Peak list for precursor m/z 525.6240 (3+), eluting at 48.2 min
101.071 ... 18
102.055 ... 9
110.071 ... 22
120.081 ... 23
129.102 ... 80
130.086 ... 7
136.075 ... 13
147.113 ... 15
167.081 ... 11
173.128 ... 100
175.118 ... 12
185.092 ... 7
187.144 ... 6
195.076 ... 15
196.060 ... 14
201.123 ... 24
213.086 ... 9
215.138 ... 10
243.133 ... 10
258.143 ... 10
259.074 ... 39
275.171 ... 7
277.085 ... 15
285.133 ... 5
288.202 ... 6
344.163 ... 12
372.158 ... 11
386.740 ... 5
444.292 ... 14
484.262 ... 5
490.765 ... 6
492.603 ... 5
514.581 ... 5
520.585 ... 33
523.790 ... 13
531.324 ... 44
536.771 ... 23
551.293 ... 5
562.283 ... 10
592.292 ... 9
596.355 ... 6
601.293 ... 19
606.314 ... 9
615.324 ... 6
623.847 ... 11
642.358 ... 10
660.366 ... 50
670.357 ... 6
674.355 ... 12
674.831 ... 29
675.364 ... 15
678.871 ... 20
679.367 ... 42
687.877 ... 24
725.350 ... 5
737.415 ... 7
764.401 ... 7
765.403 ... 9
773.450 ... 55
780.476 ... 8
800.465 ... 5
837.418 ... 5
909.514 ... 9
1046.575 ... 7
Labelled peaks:
  147.113 y1 +K
  275.171 y2 +Q
  596.355 y5 +AHI
  780.476 y7 +AI
  909.514 y8 +E
  1046.575 y9 +H
  523.790 y9²⁺
  623.847 y11²⁺ +SI
  687.877 y12²⁺ +Q
  737.415 y13²⁺ +V
  201.123 b2 +TV
  129.102 y1-H2O
  130.086 y1-NH3
  258.143 y2-NH3
  678.871 y12-H2O²⁺
  679.367 y12-NH3²⁺
  173.128 a2
  101.071 Q immonium
  102.055 E immonium
  110.071 H immonium
Candidate: TVQSIHEAIAHIQK
ID confidence: 99%
Not ruled out: none in contention
Mods: none; Molecular formula: C69H115N21O21; Precursor error: -4.7 ppm; Backbone bonds with an ion: 9 of 13; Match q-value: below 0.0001; Protein match: Gamma-glutamyl phosphate reductase (proA, A0AAQ0RQF1); Residues: 320-333; Organism: Bacteroides intestinalis; Precursor neutral mass: 1573.850 Da; Order not fixed by the main ion series: S4-I5, A8-I9, A10-I12

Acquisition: Enzyme used for proteolysis: trypsin. For these measurements the instrument was Orbitrap Exploris 480 and fragmentation was done by HCD.